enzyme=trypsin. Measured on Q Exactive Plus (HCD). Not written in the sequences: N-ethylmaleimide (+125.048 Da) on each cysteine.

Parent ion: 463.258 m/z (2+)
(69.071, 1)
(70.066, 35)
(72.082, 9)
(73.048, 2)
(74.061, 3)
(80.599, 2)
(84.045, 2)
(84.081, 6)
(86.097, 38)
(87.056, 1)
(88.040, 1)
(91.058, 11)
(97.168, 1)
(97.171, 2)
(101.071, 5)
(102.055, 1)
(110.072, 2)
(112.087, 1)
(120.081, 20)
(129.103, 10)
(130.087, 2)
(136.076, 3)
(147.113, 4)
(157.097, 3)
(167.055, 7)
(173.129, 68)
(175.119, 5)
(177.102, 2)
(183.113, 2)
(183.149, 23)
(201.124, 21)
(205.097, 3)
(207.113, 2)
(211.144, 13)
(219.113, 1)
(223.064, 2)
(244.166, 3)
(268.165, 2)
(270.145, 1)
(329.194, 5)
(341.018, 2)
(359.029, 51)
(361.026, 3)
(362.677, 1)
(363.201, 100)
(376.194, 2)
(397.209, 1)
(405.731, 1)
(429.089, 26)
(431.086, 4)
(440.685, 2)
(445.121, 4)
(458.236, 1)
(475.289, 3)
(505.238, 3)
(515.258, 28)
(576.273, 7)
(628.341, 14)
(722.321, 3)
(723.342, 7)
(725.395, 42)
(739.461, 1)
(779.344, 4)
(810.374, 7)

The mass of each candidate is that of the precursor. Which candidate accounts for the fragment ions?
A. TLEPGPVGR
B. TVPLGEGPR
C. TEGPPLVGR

B
The b and y ion matches total 1 for A, 8 for B and 1 for C.

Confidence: very high, 99%
Fragment ions:
70.066 P immonium
72.082 V immonium
74.061 a1
84.045 E-18 immonium
86.097 L/I immonium
102.055 E immonium
112.087 R-17 immonium
173.129 a2
175.119 y1
183.113 b2-18
183.149 int(PL-28)
201.124 b2
211.144 int(PL)
268.165 int(PLG)
329.194 y3
363.201 y7^2
397.209 int(PLGE)
458.236 y4
515.258 y5
628.341 y6
725.395 y7